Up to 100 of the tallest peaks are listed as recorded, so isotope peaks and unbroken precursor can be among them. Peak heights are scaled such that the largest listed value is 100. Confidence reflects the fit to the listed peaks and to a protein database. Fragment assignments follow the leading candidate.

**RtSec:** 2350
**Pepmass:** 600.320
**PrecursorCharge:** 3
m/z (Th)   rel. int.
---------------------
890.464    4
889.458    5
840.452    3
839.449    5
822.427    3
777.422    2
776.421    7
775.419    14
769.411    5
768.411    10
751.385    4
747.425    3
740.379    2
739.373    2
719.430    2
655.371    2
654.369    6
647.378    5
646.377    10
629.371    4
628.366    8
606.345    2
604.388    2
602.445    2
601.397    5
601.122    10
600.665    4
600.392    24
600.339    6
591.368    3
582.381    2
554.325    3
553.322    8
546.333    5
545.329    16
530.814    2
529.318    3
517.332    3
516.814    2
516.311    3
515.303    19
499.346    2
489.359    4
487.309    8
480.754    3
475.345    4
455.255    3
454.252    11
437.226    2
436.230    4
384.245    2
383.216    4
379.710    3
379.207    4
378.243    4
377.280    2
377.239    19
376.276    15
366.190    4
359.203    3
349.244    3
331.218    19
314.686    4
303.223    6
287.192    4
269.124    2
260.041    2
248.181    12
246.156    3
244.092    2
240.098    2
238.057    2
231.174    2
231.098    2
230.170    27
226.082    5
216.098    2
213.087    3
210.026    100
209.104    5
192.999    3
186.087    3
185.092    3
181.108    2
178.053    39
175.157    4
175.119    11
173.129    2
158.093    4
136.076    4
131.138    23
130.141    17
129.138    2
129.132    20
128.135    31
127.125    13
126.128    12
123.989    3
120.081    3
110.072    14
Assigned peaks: 110.072 Imm-H, 120.081 Imm-F, 126.128 tag reporter, 127.125 tag reporter, 128.135 tag reporter, 129.132 tag reporter, 129.138 tag reporter, 130.141 tag reporter, 131.138 tag reporter, 158.093 y1-NH3, 175.119 y1, 230.170 cleaved tag, 231.174 cleaved tag isotope, 246.156 y2, 349.244 a1, 366.190 y3-NH3, 377.239 b1, 378.243 b1 isotope, 379.207 int(VAHA), 383.216 y3, 437.226 y4-NH3, 454.252 y4, 455.255 y4 isotope, 517.332 a3, 545.329 b3, 546.333 b3 isotope, 553.322 y5, 554.325 y5 isotope, 628.366 b4-H2O, 629.371 b4-H2O isotope, 646.377 b4, 647.378 b4 isotope, 654.369 y6, 655.371 y6 isotope, 747.425 a5, 751.385 y7-NH3, 768.411 y7, 769.411 y7 isotope, 775.419 b5, 776.421 b5 isotope, 777.422 b5 2nd isotope, 822.427 y8-NH3, 839.449 y8, 840.452 y8 isotope, 889.458 b6, 890.464 b6 isotope
Proposed peptides:
- (tmt)-FPATENAANTVAHAR [almost certain, 99%]
Mods: a TMT 6/10/11-plex tag on the N-terminus
Molecular formula: C75[13C]4H124N23[15N]O24
Calculated monoisotopic mass: 1797.9325 Da
Cleavages seen: 13 of 14
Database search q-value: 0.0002
Order taken from the database: P2-A3

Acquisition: The protein sample was treated with trypsin for digestion.